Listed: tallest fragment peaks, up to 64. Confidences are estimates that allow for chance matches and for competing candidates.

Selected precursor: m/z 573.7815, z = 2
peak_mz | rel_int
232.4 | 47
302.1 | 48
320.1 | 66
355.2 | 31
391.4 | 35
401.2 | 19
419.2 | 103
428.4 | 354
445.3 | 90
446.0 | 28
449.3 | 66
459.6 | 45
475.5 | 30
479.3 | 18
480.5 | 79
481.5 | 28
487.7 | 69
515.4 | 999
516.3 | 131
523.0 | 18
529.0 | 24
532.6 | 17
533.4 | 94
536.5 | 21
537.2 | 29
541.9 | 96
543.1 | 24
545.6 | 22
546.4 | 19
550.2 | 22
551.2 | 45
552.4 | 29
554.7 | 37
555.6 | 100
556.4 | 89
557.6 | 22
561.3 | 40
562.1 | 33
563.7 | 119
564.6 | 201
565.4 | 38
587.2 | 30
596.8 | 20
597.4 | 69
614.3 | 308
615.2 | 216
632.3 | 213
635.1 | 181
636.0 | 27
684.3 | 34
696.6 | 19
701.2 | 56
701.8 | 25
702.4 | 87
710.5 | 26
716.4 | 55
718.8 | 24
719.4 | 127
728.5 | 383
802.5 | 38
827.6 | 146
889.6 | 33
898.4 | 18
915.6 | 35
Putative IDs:
1. N(deam)GM(ox)VNVSPVGR (almost certain)
Modifications: deamidation on N1 and oxidation on M3
Elemental formula: C46H79N15O17S
Theoretical neutral mass: 1145.5499 Da
Intensity explained: 58%
Backbone bonds with an ion: 6 of 10
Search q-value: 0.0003
Observed mass: 1145.548 Da
Residues the ladder does not order: N1-M3, P8-V9, G10-R11
Interpreted peaks: 232.4: y2+ +GR, 428.4: y4+ +PV, 515.4: y5+ +S, 614.3: y6+ +V, 728.5: y7+ +N, 827.6: y8+ +V, 320.1: b3+ +N(deam)GM(ox), 419.2: b4+ +V, 533.4: b5+ +N, 632.3: b6+ +V, 719.4: b7+ +S, 915.6: b9+ +PV, 597.4: y6-NH3+, 710.5: y7-H2O+, 302.1: b3-H2O+, 401.2: b4-H2O+, 702.4: b7-NH3+, 516.3: y5+ iso1

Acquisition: Sample origin: Verticillium longisporum. The study compares the secreted proteins (exoproteome) of the vascular plant pathogen Verticillium longisporum grown in different media, including non-plant media, pectin-rich simulated xylem medium and xylem sap extracted from Brassica napus. Pre-grown mycelium was shifted into each medium for four days, and supernatant proteins were analysed by gel-based label-free LC-MS/MS. Recorded for this sample: strain: Vl43; material: culture supernatant (exoproteome); medium: simulated xylem medium; time: 4 days in test medium after 4 days pre-culture. Protein cleavage by trypsin. Acquisition details: instrument LTQ Orbitrap Velos, fragmentation CID. The fragment scans are low resolution (about ±0.5 m/z).